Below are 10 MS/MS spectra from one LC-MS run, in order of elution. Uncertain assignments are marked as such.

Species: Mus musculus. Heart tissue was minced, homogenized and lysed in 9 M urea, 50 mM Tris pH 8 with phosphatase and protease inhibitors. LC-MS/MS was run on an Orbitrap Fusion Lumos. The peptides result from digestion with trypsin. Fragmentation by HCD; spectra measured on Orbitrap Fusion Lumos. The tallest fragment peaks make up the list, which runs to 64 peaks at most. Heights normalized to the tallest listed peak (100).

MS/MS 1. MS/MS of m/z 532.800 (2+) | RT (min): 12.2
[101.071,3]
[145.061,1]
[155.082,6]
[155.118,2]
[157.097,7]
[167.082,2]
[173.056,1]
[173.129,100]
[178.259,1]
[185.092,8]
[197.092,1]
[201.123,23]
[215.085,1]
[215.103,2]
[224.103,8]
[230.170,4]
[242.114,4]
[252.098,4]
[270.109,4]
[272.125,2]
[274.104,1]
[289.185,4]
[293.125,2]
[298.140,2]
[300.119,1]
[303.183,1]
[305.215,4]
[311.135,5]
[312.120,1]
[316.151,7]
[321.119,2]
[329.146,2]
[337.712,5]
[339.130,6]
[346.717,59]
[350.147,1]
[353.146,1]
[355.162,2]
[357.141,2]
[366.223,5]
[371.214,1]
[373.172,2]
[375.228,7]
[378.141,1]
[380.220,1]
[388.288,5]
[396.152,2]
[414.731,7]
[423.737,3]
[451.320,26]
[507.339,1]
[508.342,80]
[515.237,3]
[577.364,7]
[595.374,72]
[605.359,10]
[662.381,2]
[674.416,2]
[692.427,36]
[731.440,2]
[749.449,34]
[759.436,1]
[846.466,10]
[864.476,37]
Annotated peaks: 451.320 = y1 | 508.342 = y2 | 595.374 = y3 | 692.427 = y4 | 346.717 = y4++ | 749.449 = y5 | 375.228 = y5++ | 864.476 = y6 | 201.123 = b2 | 316.151 = b3 | 373.172 = b4 | 577.364 = y3-H2O | 674.416 = y4-H2O | 337.712 = y4-H2O++ | 731.440 = y5-H2O | 366.223 = y5-H2O++ | 846.466 = y6-H2O | 423.737 = y6-H2O++ | 298.140 = b3-H2O | 355.162 = b4-H2O | 173.129 = a2 | 145.061 = int. SG | 155.082 = int. GP | 157.097 = int. PS-CO | 167.082 = int. PS-H2O | 173.056 = int. DG | 185.092 = int. PS | 215.103 = int. VD | 224.103 = int. GPS-H2O | 242.114 = int. GPS | 270.109 = int. DGP | 272.125 = int. VDG | 357.141 = int. DGPS | 305.215 = tag ion
Rank 1: TVDGPSGK(+304.21), almost certain

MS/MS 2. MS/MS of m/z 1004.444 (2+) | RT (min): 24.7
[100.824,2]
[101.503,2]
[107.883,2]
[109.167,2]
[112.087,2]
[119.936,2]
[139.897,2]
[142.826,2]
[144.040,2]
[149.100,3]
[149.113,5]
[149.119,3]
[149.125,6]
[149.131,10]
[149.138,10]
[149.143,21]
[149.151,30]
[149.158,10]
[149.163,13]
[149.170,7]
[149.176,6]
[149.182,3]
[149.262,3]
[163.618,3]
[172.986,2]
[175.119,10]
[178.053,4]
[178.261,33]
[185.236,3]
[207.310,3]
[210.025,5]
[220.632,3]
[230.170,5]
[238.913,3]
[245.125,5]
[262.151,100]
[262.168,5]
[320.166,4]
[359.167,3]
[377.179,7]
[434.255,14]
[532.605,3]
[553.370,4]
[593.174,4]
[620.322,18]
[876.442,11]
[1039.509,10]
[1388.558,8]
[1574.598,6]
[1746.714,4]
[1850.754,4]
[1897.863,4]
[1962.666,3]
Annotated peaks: 175.119 = y1 | 262.151 = y2 | 377.179 = y3 | 1388.558 = y12 | 434.255 = b1 | 620.322 = b3 | 876.442 = b6 | 1039.509 = b7 | 1746.714 = b13 | 245.125 = y2-NH3 | 359.167 = y3-H2O | 112.087 = R-NH3 immonium
Rank 1: (+304.21)-EADQGAYTC(+57.02)EAMN(+0.98)SR, almost certain

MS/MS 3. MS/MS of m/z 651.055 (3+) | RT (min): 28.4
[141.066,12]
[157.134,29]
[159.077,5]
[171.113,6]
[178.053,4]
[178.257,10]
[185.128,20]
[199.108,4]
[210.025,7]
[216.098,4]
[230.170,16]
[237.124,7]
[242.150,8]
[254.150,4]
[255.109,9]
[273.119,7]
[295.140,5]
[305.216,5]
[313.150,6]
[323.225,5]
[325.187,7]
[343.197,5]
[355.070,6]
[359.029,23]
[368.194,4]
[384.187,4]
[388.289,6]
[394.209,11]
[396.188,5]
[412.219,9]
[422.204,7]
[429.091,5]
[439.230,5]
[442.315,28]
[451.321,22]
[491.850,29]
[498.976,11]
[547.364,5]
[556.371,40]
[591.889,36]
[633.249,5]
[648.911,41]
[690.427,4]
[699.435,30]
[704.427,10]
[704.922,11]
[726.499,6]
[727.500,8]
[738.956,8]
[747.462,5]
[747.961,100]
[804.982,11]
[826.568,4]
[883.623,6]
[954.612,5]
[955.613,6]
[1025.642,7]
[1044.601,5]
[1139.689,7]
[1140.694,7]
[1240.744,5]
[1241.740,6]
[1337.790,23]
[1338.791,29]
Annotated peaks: 451.321 = y1 | 883.623 = y2 | 442.315 = y2++ | 491.850 = y3++ | 556.371 = y4++ | 591.889 = y5++ | 648.911 = y6++ | 699.435 = y7++ | 747.961 = y8++ | 804.982 = y9++ | 185.128 = b2 | 242.150 = b3 | 343.197 = b4 | 547.364 = y4-H2O++ | 690.427 = y7-H2O++ | 738.956 = y8-H2O++ | 325.187 = b4-H2O | 439.230 = b5-H2O | 157.134 = a2 | 141.066 = int. GT-H2O | 159.077 = int. GT | 171.113 = int. LG | 199.108 = int. PT | 216.098 = int. TN | 255.109 = int. GTN-H2O | 273.119 = int. GTN | 295.140 = int. TNP-H2O | 313.150 = int. TNP | 384.187 = int. PTNA | 305.216 = tag ion
Rank 1: ALGTNPTNAEVK(+304.21)K(+304.21), almost certain

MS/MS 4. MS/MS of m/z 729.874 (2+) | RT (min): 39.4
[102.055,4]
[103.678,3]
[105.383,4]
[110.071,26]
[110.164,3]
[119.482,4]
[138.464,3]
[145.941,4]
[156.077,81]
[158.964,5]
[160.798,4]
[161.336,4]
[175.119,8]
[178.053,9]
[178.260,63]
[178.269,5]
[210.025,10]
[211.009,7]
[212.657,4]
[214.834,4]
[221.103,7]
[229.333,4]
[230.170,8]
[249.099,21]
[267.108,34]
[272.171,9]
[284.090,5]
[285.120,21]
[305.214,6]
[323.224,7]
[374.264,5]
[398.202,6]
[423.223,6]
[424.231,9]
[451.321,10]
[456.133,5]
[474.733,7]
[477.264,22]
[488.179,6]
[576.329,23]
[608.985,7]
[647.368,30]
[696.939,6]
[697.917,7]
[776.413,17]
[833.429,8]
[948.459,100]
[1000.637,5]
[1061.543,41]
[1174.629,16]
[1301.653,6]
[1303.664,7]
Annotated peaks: 156.077 = y1 | 285.120 = y2 | 398.202 = y3 | 477.264 = b2 | 576.329 = b3 | 647.368 = b4 | 776.413 = b5 | 833.429 = b6 | 948.459 = b7 | 1061.543 = b8 | 1174.629 = b9 | 1303.664 = b10 | 267.108 = y2-H2O | 102.055 = E immonium | 110.071 = H immonium | 305.214 = tag ion
Rank 1: (+304.21)-GDVAEGDLIEH, almost certain

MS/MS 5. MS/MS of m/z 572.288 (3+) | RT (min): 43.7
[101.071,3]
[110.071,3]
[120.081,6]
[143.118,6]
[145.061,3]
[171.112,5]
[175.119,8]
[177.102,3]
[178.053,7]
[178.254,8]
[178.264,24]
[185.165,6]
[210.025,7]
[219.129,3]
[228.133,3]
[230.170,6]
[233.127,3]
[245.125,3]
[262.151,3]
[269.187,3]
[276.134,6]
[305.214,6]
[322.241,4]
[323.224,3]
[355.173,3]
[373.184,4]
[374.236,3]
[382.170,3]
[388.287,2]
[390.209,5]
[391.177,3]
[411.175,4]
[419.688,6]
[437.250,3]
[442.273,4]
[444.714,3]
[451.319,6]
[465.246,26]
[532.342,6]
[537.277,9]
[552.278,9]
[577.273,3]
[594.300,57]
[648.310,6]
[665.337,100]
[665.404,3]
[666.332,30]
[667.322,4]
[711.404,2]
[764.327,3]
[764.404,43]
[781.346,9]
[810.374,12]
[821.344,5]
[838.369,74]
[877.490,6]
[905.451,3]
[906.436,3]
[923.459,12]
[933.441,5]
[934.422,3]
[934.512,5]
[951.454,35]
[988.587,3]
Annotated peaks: 175.119 = y1 | 262.151 = y2 | 390.209 = y3 | 537.277 = y4 | 594.300 = y5 | 665.337 = y6 | 764.404 = y7 | 877.490 = y8 | 934.512 = y9 | 465.246 = b1 | 552.278 = b2 | 781.346 = b4 | 838.369 = b5 | 951.454 = b6 | 245.125 = y2-NH3 | 373.184 = y3-NH3 | 577.273 = y5-NH3 | 648.310 = b3-H2O | 764.327 = b4-NH3 | 821.344 = b5-NH3 | 933.441 = b6-H2O | 934.422 = b6-NH3 | 437.250 = a1 | 810.374 = a5 | 923.459 = a6 | 143.118 = int. GL-CO | 171.112 = int. GL | 228.133 = int. VAG | 276.134 = int. FQ | 101.071 = Q immonium | 120.081 = F immonium | 305.214 = tag ion
Rank 1: (+304.21)-C(+57.02)SNN(+0.98)GLVAGFQSR, almost certain

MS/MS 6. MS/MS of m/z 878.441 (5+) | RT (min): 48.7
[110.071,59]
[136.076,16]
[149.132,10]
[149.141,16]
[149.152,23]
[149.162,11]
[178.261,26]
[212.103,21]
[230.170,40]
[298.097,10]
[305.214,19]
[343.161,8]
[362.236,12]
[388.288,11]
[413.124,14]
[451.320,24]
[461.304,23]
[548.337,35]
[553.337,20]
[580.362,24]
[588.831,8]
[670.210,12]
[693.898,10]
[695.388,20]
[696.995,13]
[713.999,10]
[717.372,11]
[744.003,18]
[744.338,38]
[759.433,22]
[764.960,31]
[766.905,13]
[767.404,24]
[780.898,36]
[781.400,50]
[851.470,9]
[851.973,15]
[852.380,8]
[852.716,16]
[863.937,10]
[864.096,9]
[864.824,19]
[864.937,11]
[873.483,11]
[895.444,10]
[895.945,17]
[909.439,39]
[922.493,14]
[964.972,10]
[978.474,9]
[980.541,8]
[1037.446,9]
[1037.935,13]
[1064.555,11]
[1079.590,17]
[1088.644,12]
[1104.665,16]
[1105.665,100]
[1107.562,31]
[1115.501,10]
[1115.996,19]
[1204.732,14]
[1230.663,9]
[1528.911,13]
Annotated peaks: 451.320 = y1 | 580.362 = y2 | 695.388 = y3 | 693.898 = y6++ | 851.470 = y9++ | 362.236 = b1 | 461.304 = b2 | 548.337 = b3 | 759.433 = b5 | 922.493 = b6 | 780.898 = b11++ | 909.439 = b13++ | 1115.501 = b16++ | 744.003 = b16+++ | 343.161 = int. PTGS | 413.124 = int. HC(+57.02)D | 670.210 = int. PC(+57.02)HC(+57.02)D | 110.071 = H immonium | 136.076 = Y immonium | 305.214 = tag ion | 744.338 = b16+++ M+1 | 781.400 = b11++ M+1 | 851.973 = y9++ M+1 | 1115.996 = b16++ M+1
Rank 1: (+304.21)-GVSPNYPRPC(+57.02)QPC(+57.02)HC(+57.02)DPTGSLSEVC(+57.02)VK(+304.21)DEK(+304.21) isolated at M+2, highly likely

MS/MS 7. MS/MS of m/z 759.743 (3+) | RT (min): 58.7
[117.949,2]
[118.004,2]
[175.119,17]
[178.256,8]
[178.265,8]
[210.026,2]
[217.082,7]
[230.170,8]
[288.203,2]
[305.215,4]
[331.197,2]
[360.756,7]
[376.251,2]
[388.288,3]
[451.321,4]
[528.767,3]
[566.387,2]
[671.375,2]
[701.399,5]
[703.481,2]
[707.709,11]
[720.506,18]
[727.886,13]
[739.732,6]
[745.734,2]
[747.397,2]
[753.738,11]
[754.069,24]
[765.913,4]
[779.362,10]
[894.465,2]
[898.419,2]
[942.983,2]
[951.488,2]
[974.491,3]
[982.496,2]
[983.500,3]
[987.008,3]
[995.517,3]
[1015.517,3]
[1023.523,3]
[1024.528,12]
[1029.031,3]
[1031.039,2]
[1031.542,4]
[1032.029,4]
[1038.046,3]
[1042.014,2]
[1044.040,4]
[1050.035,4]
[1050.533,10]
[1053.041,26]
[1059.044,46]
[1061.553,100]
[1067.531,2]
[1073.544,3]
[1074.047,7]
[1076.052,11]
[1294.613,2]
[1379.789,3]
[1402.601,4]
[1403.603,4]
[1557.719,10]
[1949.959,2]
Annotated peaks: 175.119 = y1 | 288.203 = y2 | 720.506 = y3 | 360.756 = y3++ | 1379.789 = y9 | 765.913 = y10++ | 894.465 = y13++ | 951.488 = y14++ | 376.251 = b1 | 747.397 = b5 | 898.419 = b6 | 1557.719 = b12 | 995.517 = b13++ | 703.481 = y3-NH3 | 942.983 = y14-NH3++ | 987.008 = b13-NH3++ | 753.738 = prec-H2O+++ | 754.069 = prec-NH3+++ | 305.215 = tag ion
Rank 1: (+304.21)-ANAGEESVMNLDK(+304.21)LR with a sodium ion in place of a proton (+21.982 Da); the site is not settled, highly likely

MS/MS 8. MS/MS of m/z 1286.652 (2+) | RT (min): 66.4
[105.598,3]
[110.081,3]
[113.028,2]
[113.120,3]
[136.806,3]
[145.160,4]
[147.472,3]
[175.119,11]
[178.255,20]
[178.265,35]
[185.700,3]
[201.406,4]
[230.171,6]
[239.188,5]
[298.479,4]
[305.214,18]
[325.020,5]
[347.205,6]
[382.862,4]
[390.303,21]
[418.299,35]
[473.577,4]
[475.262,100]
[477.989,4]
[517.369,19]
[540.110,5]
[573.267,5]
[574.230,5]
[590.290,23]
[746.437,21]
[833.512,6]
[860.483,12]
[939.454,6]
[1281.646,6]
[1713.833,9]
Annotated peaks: 175.119 = y1 | 347.205 = y3 | 475.262 = y5 | 590.290 = y6 | 939.454 = y9 | 1281.646 = y13 | 418.299 = b1 | 517.369 = b2 | 746.437 = b4 | 860.483 = b5 | 573.267 = y6-NH3 | 390.303 = a1 | 305.214 = tag ion
Rank 1: (+304.21)-IVNDNPYGNGTAIFTTN(+0.98)GATAR, highly likely

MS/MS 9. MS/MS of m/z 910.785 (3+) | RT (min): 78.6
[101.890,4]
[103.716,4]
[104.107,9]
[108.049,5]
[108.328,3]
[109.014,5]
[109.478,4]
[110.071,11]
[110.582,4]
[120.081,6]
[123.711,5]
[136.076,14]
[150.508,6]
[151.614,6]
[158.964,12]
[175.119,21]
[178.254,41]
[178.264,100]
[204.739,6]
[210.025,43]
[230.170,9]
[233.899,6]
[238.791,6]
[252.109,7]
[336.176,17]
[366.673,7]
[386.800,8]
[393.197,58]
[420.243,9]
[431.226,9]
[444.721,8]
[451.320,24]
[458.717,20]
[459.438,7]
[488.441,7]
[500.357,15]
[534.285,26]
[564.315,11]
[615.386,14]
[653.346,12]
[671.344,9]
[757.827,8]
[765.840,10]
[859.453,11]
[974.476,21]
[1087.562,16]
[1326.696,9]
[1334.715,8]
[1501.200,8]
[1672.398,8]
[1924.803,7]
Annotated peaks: 175.119 = y1 | 500.357 = y4 | 615.386 = y5 | 859.453 = y7 | 974.476 = y8 | 1087.562 = y9 | 420.243 = b1 | 534.285 = b2 | 671.344 = b3 | 336.176 = b3++ | 393.197 = b4++ | 458.717 = b5++ | 765.840 = b10++ | 110.071 = H immonium
Rank 1: (+304.21)-N(+0.98)NHNMLQEEDLIDEDDILVR, highly likely

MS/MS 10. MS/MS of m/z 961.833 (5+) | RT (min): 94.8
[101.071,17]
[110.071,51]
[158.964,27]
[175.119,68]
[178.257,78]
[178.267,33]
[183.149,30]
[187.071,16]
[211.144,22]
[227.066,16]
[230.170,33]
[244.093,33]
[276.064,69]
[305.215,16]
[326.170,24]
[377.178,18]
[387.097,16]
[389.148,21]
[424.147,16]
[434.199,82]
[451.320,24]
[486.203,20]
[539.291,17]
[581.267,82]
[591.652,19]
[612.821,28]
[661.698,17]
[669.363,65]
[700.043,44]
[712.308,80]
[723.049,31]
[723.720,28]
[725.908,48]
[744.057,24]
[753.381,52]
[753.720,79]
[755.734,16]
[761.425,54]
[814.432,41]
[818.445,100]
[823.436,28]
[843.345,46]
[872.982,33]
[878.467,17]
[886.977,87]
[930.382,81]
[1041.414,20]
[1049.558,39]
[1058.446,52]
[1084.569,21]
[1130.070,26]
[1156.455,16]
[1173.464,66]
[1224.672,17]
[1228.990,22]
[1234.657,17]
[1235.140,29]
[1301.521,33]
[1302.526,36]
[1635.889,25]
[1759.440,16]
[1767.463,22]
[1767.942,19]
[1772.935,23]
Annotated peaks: 175.119 = y1 | 377.178 = y3 | 434.199 = y4 | 581.267 = y5 | 712.308 = y6 | 843.345 = y7 | 930.382 = y8 | 1058.446 = y9 | 1173.464 = y10 | 1301.521 = y11 | 539.291 = b7++ | 612.821 = b8++ | 669.363 = b9++ | 725.908 = b10++ | 761.425 = b11++ | 1635.889 = b12 | 818.445 = b12++ | 1772.935 = b13 | 886.977 = b13++ | 591.652 = b13+++ | 661.698 = b15+++ | 1049.558 = b16++ | 700.043 = b16+++ | 753.381 = b17+++ | 823.436 = b19+++ | 1041.414 = y9-NH3 | 878.467 = b13-NH3++ | 183.149 = int. PL-CO | 187.071 = int. EG | 211.144 = int. PL | 244.093 = int. DQ | 276.064 = int. DC(+57.02) | 326.170 = int. PLD | 389.148 = int. LDC(+57.02) | 486.203 = int. PLDC(+57.02) | 101.071 = Q immonium | 110.071 = H immonium | 305.215 = tag ion | 753.720 = b17+++ M+1 | 1302.526 = y11 M+1
Rank 1: (+304.21)-AREGVMEFLLANHPLDC(+57.02)PIC(+57.02)DQGGEC(+57.02)DLQDQSMMFGSDR isolated at M+2, more likely than not; alternatively (+304.21)-AREGVMEFLLANHPLDC(+57.02)PIC(+57.02)DQ(+0.98)GGEC(+57.02)DLQDQSMMFGSDR isolated at M+1, less likely; alternatively (+304.21)-AREGVMEFLLANHPLDC(+57.02)PIC(+57.02)DQGGEC(+57.02)DLQ(+0.98)DQSMMFGSDR isolated at M+1, less likely